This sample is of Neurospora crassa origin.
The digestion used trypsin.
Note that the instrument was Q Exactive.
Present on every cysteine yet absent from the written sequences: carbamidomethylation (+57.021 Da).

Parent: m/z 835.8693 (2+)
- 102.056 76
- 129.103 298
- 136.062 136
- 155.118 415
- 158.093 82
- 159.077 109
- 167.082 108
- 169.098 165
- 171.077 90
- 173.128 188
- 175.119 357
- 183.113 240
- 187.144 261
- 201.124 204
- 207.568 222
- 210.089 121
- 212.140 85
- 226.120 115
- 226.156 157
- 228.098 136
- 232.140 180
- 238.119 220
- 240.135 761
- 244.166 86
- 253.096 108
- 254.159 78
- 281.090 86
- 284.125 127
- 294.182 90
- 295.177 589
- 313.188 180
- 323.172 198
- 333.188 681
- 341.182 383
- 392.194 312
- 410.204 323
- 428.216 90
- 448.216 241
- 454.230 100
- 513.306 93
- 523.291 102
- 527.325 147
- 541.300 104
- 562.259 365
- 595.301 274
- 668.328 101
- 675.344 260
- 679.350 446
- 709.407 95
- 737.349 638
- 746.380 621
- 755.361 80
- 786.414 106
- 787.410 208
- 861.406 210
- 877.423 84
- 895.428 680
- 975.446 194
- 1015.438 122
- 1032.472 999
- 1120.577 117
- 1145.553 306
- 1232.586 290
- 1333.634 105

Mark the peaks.
175.119 y1
232.140 y2
333.188 y3
448.216 y4
562.259 y5
675.344 y6
746.380 y7
861.406 y8
975.446 y9
1032.472 y10
1145.553 y11
1232.586 y12
1333.634 y13
281.090 b2
158.093 y1-NH3
1015.438 y10-NH3
183.113 b2-H3PO4
240.135 b3-H3PO4
341.182 b4-H3PO4
428.216 b5-H3PO4
541.300 b6-H3PO4
253.096 a2
159.077 internal-GT
173.128 internal-SL-CO
201.124 internal-SL

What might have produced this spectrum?
* S(+79.97)IGTSLGNDALNDTGR (prob. 98%)

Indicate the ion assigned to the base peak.
You are looking at y10 at m/z 1032.472, which corresponds to the last 10 residues (GNDALNDTGR), charge 1+.

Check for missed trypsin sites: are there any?
The peptide contains none.